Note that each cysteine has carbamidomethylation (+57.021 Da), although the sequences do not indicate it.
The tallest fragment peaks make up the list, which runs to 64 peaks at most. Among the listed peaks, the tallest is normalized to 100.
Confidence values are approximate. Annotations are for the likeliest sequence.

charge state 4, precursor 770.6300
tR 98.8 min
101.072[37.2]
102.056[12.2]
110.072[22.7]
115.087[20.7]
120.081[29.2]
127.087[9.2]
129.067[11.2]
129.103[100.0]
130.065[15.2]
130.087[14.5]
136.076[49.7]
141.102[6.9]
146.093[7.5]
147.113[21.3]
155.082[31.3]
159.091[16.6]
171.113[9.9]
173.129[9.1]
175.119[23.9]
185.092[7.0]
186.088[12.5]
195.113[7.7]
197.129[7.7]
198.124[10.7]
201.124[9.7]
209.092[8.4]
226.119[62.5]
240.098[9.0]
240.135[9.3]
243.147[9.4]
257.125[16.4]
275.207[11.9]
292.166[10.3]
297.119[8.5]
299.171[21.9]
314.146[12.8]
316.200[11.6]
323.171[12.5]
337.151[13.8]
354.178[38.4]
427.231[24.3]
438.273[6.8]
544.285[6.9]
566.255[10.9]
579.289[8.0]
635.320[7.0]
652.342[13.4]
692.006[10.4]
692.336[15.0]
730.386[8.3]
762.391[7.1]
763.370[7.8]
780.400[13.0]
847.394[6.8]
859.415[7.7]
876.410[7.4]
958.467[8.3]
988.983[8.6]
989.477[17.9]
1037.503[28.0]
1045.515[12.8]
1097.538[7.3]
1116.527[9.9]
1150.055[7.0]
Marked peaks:
mz,ion
147.113,y_1
275.207,y_2
438.273,y_3
730.386,y_5
859.415,y_6
1045.515,y_7
1116.527,y_8
876.410,y_13 2+
988.983,y_15 2+
1037.503,y_16 2+
692.006,y_16 3+
1150.055,y_19 2+
171.113,b_2
299.171,b_3
427.231,b_4
652.342,b_6
780.400,b_7
129.103,y_1-H2O
130.087,y_1-NH3
635.320,b_6-NH3
762.391,b_7-H2O
763.370,b_7-NH3
226.119,int. PGA
314.146,int. GQQ
323.171,int. PPQ
354.178,int. QQP
566.255,int. PPQQD
579.289,int. PQQPGA
101.072,Imm-Q
102.056,Imm-E
136.076,Imm-Y
159.091,Imm-W
692.336,y_16 3+ isotope
989.477,y_15 2+ isotope
Putative peptide: IGQQPQQPGAPPQQDYTKAWEEYYKK with an M+1 precursor - 90%
Mods: none | Chemical formula: C140H204N36O43 | Calculated mass: 3077.4883 Da | Intensity explained: 64% | Bonds covered: 15 of 25 | Species: Homo sapiens | Order not shown by the fragments: I1-G2, P5-Q6, P8-A10, P12-Q13, Q14-K18, E22-Y23

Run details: The origin of the sample is Homo sapiens. The digestion used trypsin. The fragmentation method was HCD.